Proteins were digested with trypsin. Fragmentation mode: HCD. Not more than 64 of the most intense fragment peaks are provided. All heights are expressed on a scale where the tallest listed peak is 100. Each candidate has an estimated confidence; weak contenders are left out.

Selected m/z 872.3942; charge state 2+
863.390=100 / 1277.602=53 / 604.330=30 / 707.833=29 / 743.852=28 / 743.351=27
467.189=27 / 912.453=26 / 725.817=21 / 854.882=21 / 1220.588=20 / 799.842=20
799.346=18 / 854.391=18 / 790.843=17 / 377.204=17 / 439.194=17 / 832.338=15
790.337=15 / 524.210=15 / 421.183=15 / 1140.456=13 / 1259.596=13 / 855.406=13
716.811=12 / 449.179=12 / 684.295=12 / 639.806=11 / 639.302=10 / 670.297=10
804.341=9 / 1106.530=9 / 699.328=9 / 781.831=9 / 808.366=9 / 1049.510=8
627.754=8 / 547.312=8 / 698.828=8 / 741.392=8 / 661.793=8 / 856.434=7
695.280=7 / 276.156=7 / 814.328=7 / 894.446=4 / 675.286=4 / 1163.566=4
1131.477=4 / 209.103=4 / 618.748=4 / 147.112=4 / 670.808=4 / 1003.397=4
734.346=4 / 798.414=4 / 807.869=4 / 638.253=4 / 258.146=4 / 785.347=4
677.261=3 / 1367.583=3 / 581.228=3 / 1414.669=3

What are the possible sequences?
EEAHGGGGHGGGHGGLTEK
Confidence in the match: secure
Runners-up: none found

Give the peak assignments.
863.39: prec-18^2, 1277.60: y15, 604.33: y6, 707.83: y16^2, 743.85: y17^2 M+1, 743.35: y17^2, 467.19: b4, 912.45: y10, 725.82: b17-18^2, 1220.59: y14, 799.84: b18^2 M+1, 799.35: b18^2, 790.84: b18-18^2 M+1, 377.20: y3, 439.19: a4, 832.34: b9, 790.34: b18-18^2, 524.21: b5, 1140.46: b13, 1259.60: y15-18, 449.18: b4-18, 684.30: b16^2, 639.81: y15^2 M+1, 639.30: y15^2, 804.34: a9, 1106.53: y12, 699.33: y16-17^2, 1049.51: y11, 627.75: b15^2, 547.31: y5, 698.83: y16-18^2, 741.39: y7, 695.28: b8, 276.16: y2, 814.33: b9-18, 894.45: y10-18, 675.29: b16-18^2, 1163.57: y13, 209.10: internal-AH, 618.75: b15-18^2, 147.11: y1, 1003.40: b12, 734.35: y17-18^2, 798.41: y8, 807.87: y18^2, 638.25: b7, 258.15: y2-18, 677.26: b8-18, 1367.58: b16, 581.23: b6, 1414.67: y16

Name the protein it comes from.
Fibronectin type-III domain-containing protein (Bd3610, Q6MHD9, Bdellovibrio bacteriovorus), residues 23 to 41.

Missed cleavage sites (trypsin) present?
No missed cleavages.

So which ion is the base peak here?
The ion prec-18^2 gives the peak at m/z 863.390; it corresponds to the whole peptide after loss of water.